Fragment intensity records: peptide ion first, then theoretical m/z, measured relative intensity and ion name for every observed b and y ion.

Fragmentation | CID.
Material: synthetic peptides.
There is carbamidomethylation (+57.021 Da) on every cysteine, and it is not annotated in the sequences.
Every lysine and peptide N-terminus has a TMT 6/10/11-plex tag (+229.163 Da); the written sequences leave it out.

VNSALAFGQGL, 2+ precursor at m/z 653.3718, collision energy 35
Mz 317.182; int 4; ann y3
Mz 329.239; int 2; ann b1
Mz 374.203; int 32; ann y4
Mz 443.282; int 2; ann b2
Mz 521.272; int 63; ann y5
Mz 530.314; int 4; ann b3
Mz 592.309; int 27; ann y6
Mz 601.351; int 9; ann b4
Mz 705.393; int 6; ann y7
Mz 714.435; int 36; ann b5
Mz 776.430; int 1; ann y8
Mz 785.472; int 100; ann b6
Mz 863.462; int 2; ann y9
Mz 932.540; int 71; ann b7
Mz 977.505; int 3; ann y10
Mz 989.562; int 9; ann b8
Mz 1117.620; int 1; ann b9

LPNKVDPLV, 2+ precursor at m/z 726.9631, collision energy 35
Mz 343.254; int 5; ann b1
Mz 505.842; int 2; ann b5++
Mz 563.355; int 100; ann b6++
Mz 668.424; int 5; ann b8++
Mz 1110.672; int 6; ann y8
Mz 1125.703; int 2; ann b6

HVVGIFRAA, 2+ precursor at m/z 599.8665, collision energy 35
Mz 311.697; int 4; ann b4++
Mz 317.193; int 3; ann y3
Mz 367.229; int 51; ann b1
Mz 368.239; int 12; ann b5++
Mz 441.774; int 5; ann b6++
Mz 464.262; int 9; ann y4
Mz 466.298; int 47; ann b2
Mz 519.824; int 100; ann b7++
Mz 555.343; int 38; ann b8++
Mz 565.366; int 39; ann b3
Mz 577.346; int 10; ann y5
Mz 622.387; int 21; ann b4
Mz 634.367; int 38; ann y6
Mz 733.436; int 71; ann y7
Mz 735.471; int 38; ann b5
Mz 832.504; int 75; ann y8
Mz 882.540; int 11; ann b6

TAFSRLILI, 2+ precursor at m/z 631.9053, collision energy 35
Mz 245.186; int 8; ann y2
Mz 331.218; int 13; ann b1
Mz 358.270; int 2; ann y3
Mz 396.732; int 51; ann b5++
Mz 402.255; int 13; ann b2
Mz 431.281; int 7; ann y7++
Mz 453.274; int 32; ann b6++
Mz 466.800; int 3; ann y8++
Mz 509.816; int 93; ann b7++
Mz 549.323; int 21; ann b3
Mz 566.358; int 100; ann b8++
Mz 636.355; int 6; ann b4
Mz 714.487; int 9; ann y6
Mz 792.457; int 3; ann b5
Mz 861.556; int 19; ann y7
Mz 905.541; int 3; ann b6
Mz 932.593; int 35; ann y8
Mz 1018.625; int 14; ann b7
Mz 1131.709; int 4; ann b8